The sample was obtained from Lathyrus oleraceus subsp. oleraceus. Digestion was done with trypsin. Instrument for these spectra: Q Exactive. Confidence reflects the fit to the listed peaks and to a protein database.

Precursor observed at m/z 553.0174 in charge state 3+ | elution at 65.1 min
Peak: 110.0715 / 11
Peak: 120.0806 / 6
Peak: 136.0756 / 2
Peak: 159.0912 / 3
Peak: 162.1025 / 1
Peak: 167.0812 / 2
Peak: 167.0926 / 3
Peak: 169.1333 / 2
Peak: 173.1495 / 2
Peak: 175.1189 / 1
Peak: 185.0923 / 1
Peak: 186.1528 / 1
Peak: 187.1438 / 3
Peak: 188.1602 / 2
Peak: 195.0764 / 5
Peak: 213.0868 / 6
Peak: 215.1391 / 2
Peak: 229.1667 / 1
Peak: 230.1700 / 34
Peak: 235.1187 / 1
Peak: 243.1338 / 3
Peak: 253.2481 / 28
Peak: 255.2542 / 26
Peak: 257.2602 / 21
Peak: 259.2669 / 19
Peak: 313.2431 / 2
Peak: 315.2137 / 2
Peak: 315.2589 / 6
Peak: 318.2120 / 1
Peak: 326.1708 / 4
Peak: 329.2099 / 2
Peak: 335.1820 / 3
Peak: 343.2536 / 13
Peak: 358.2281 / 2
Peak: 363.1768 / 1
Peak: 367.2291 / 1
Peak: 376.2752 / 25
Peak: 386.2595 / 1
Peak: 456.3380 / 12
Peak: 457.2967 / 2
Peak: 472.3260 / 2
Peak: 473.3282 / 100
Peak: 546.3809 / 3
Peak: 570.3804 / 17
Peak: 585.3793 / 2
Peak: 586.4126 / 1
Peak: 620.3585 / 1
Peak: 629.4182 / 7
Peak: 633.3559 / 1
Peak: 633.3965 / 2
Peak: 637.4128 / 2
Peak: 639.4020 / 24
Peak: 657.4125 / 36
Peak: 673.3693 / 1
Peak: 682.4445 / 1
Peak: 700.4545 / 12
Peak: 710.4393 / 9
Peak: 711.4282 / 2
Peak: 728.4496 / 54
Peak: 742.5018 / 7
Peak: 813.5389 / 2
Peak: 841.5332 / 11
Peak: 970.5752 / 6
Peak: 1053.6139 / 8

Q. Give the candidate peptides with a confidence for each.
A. (+229.16)-ILNSAIETIPK(+229.16) [99%]

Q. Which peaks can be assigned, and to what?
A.
376.28	y1
473.33	y2
586.41	y3
343.25	b1
456.34	b2
570.38	b3
657.41	b4
728.45	b5
841.53	b6
970.58	b7
639.40	b4-H2O
710.44	b5-H2O
711.43	b5-NH3
1053.61	b8-H2O
315.26	a1
629.42	a4
700.45	a5
813.54	a6
187.14	TI-CO internal
215.14	TI internal
243.13	IE internal
230.17	cleaved tag

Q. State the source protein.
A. EF-hand domain-containing protein (KIW84_074077, A0A9D4VT33, Pisum sativum), residues 252 to 262.